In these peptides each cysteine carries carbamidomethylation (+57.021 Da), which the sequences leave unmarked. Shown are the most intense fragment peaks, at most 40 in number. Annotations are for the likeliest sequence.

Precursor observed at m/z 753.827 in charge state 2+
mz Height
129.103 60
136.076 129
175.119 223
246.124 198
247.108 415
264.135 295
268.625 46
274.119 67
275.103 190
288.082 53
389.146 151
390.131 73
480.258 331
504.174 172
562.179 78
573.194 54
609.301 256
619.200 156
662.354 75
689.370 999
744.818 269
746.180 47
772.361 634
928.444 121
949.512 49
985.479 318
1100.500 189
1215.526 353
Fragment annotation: [(175.119, "y1 +R"), (480.258, "y4 +GTF"), (609.301, "y5 +E"), (772.361, "y6 +Y"), (928.444, "y8 +GV"), (985.479, "y9 +G"), (1100.500, "y10 +D"), (1215.526, "y11 +D"), (274.119, "b2-18"), (275.103, "b2-17"), (389.146, "b3-18"), (390.131, "b3-17"), (504.174, "b4-18"), (562.179, "b5-17"), (619.200, "b6-17"), (264.135, "a2"), (744.818, "prec-18^2+"), (288.082, "int DDG"), (136.076, "imm Y")]
First choice: QYDDGGVYEGTFR (99%)
PTMs: none
Elemental formula: C66H91N17O24
Theoretical neutral mass: 1505.6423 Da
Matched intensity: 68%
Bond coverage: 8 of 12
Taxon: Paracoccus denitrificans
Observed mass: 1505.639 Da

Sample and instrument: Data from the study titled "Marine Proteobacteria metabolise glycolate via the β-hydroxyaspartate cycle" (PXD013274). In terms of species, the sample is from Paracoccus denitrificans PD1222. The sample: strain: PD1222; material: cells; time: mid-exponential phase; extract: SDS lysate, tryptic peptides (SP3). The protease here was trypsin. Instrument | Q Exactive.